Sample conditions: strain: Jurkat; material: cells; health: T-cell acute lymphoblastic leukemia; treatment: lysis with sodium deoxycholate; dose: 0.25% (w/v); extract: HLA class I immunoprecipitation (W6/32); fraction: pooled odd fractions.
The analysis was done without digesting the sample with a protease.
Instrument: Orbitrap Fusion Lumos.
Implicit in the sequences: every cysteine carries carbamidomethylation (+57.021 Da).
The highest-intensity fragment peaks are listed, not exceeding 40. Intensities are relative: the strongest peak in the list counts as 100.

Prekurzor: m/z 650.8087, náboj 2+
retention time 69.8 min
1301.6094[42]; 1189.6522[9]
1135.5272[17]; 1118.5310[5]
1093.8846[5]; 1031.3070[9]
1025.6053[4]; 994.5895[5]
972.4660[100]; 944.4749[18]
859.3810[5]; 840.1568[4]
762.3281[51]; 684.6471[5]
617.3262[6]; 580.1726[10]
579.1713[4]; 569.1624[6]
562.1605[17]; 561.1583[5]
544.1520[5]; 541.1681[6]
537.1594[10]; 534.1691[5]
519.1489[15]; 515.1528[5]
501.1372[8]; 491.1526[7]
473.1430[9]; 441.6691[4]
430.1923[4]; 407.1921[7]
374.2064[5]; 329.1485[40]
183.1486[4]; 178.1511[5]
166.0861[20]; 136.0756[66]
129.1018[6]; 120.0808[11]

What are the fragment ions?
166.09 → y1+
329.15 → y2+
407.19 → b3+
762.33 → b6+
859.38 → b7+
430.19 → b7++
972.47 → b8+
1135.53 → b9+
944.47 → a8+
374.21 → internal PIY
120.08 → Imm-F
136.08 → Imm-Y

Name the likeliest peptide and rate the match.
KYDPEEPIYF, 0.99

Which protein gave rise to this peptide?
Glycoprotein-N-acetylgalactosamine 3-beta-galactosyltransferase 1 (C1GALT1, Q9NS00), residues 185 to 194.

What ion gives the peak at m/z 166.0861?
The peak at m/z 166.0861 belongs to y1+, i.e. the last residue (F), charge 1+.